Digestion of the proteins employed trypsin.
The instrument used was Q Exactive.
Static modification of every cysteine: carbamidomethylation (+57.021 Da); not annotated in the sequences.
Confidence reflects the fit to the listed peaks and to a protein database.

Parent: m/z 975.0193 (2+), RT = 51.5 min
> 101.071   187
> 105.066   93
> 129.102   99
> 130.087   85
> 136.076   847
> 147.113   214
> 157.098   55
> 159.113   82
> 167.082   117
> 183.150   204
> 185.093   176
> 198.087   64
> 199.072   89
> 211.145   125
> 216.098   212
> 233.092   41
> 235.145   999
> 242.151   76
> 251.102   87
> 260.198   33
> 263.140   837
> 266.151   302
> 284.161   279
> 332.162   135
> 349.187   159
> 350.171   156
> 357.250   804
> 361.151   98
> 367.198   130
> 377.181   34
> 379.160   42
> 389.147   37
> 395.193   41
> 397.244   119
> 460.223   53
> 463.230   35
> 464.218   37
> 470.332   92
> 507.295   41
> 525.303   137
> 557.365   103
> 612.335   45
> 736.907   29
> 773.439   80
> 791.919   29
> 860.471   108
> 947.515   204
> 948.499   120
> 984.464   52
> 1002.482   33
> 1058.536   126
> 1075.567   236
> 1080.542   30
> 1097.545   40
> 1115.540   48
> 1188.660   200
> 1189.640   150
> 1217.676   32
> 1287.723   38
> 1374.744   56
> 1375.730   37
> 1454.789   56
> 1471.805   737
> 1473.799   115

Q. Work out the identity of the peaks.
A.
235.145 a2
136.076 Imm-Y
263.140 b2
357.250 y3
1471.805 y14
266.151 PSV-H2O internal
284.161 PSV internal
1075.567 y10
147.113 y1
216.098 SQ internal
947.515 y9
183.150 LP-CO internal
1188.660 y11
101.071 Imm-Q
185.093 PS internal
350.171 b3
525.303 PSVLQ internal
332.162 b3-H2O
1058.536 y10-NH3
211.145 LP internal
397.244 PSVL internal
167.082 PS-H2O internal
860.471 y8
557.365 y5
129.102 y1-H2O
361.151 YSQ-H2O internal
470.332 y4
251.102 YS internal
130.087 y1-NH3
773.439 y7
242.151 LQ internal
198.087 SQ-H2O internal
1454.789 y14-NH3
1374.744 y13
157.098 PS-CO internal
460.223 b4-H2O
612.335 PSVLQS internal
379.160 YSQ internal
233.092 YS-H2O internal
1287.723 y12
260.198 y2
791.919 y15-NH3++

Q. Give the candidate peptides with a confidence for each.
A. VYSQPSVLQSSSESLPIK
How sure: high, 99%
Runners-up: none in contention

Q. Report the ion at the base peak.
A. At m/z 235.145: a2, corresponding to the first 2 residues (VY), charge 1+, minus CO.

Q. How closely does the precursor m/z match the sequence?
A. Referenced to the computed m/z of 975.0149, the error is +4.5 ppm.

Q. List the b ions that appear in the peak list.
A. b2 and b3.